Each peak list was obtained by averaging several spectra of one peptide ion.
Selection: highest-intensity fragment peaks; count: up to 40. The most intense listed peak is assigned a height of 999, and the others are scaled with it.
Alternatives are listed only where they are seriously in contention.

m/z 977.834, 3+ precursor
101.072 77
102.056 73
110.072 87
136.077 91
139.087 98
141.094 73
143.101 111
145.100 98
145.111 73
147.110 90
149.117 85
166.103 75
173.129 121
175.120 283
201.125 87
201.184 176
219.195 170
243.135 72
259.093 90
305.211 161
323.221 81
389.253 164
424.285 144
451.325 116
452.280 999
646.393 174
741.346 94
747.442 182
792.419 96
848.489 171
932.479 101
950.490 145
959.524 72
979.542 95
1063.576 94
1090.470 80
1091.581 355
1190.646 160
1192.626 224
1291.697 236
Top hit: (+304.21)-FPQDGTLEFSDVTVDQTTGSITLR (high)
Modified residues: an iTRAQ 8-plex tag on the N-terminus | Elemental formula: C121[13C]7H203N32[15N]O45 | Calculated mass: 2930.4816 Da | Bond coverage: 13 of 23 | Protein's organism: Escherichia coli
Peak labels: Imm-Q at 101.072 | Imm-E at 102.056 | internal VT-CO at 173.129 | y1 at 175.120 | internal VT at 201.125 | internal LE at 243.135 | cleaved tag at 305.211 | y3 at 389.253 | a1 at 424.285 | b1 at 452.280 | y6 at 646.393 | y7 at 747.442 | b4 at 792.419 | y8 at 848.489 | b6-H2O at 932.479 | b6 at 950.490 | y9-NH3 at 959.524 | b7 at 1063.576 | y10 at 1091.581 | y11 at 1190.646 | b8 at 1192.626 | y12 at 1291.697

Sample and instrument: Species of origin: Escherichia coli. Dissociation method: HCD.